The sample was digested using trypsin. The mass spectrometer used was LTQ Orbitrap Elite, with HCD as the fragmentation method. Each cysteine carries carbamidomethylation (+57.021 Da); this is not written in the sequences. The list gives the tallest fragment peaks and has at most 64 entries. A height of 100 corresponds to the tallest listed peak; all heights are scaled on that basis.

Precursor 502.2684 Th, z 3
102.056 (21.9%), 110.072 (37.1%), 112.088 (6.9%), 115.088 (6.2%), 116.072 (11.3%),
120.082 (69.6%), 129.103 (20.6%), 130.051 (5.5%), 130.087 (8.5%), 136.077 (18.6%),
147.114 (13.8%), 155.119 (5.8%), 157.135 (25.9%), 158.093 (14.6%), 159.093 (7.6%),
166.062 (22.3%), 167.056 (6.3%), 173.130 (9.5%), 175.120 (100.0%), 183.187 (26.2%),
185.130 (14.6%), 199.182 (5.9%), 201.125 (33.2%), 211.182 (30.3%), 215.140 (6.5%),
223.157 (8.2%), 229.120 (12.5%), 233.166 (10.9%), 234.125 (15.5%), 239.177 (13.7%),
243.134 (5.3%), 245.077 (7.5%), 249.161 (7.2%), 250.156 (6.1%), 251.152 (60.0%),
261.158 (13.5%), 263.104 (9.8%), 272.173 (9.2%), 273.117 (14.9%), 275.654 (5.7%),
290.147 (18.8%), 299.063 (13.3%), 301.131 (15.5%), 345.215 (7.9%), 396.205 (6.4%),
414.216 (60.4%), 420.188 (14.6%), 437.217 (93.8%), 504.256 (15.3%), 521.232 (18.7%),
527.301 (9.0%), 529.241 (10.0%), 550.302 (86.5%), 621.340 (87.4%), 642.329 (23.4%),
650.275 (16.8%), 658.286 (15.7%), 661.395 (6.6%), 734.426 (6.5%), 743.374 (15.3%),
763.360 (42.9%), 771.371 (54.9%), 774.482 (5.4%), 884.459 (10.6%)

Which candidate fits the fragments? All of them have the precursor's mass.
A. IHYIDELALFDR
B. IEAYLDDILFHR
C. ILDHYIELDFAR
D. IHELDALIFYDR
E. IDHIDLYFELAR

A, IHYIDELALFDR. Tally of matched b and y ions: 13 for A, 2 for B, 4 for C, 3 for D and 2 for E.

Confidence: almost certain
Fragment assignments: 102.056 = immonium E, 110.072 = immonium H, 112.088 = immonium R-17, 120.082 = immonium F, 136.077 = immonium Y, 157.135 = int. LA-28, 158.093 = y1-17, 175.120 = y1, 185.130 = int. LA, 201.125 = int. ID-28, 215.140 = int. EL-28, 223.157 = a2, 229.120 = int. ID, 243.134 = int. EL, 245.077 = int. DE, 251.152 = b2, 263.104 = int. FD, 275.654 = y4(2+), 290.147 = y2, 301.131 = int. HY, 396.205 = b3-18, 414.216 = b3, 420.188 = y3-17, 437.217 = y3, 521.232 = int. YIDE, 527.301 = b4, 529.241 = int. HYID, 550.302 = y4, 621.340 = y5, 642.329 = b5, 734.426 = y6, 743.374 = a6, 771.371 = b6, 884.459 = b7